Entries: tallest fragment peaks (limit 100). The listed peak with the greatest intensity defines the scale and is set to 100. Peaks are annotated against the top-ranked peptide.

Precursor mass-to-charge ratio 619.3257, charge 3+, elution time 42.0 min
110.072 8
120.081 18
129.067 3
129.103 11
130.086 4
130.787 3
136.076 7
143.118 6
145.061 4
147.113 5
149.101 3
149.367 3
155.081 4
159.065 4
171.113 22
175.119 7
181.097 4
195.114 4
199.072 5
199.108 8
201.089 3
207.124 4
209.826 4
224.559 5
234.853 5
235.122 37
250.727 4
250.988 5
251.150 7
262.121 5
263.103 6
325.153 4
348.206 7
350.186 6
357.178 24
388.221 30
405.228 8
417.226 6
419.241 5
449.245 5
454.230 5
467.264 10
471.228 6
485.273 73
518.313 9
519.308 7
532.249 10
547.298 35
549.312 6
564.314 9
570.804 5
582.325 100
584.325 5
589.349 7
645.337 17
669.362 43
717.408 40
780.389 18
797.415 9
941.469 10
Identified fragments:
147.11,y1
388.22,y4
485.27,y5
582.33,y6
669.36,y7
797.42,y8
941.47,y10
171.11,b2
405.23,b4
518.31,b5
589.35,b6
717.41,b7
129.10,y1-H2O
130.09,y1-NH3
467.26,y5-H2O
564.31,y6-H2O
780.39,y8-NH3
449.25,b9-H2O++
143.12,a2
145.06,GS internal
155.08,PG internal
181.10,PT-H2O internal
195.11,PP internal
199.11,PT internal
207.12,PH-CO internal
235.12,PH internal
251.15,HL internal
348.21,PHL internal
419.24,APHL internal
547.30,PHLAQ internal
110.07,imm. H
First choice: VAPHLAQPTGSQSPPPGSK
Probability correct: 99%
Close rivals: none in contention
Formula: C81H130N24O26
Calculated monoisotopic mass: 1854.9588 Da
Error: -1.9 ppm
Matched intensity: 74%
Taxon: Homo sapiens
Neutral mass: 1854.955 Da
Order not shown by the fragments: V1-A2, P3-H4, P8-T9, G10-S11, P16-S18

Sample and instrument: The sample analysed here came from Homo sapiens. The fragmentation method was HCD.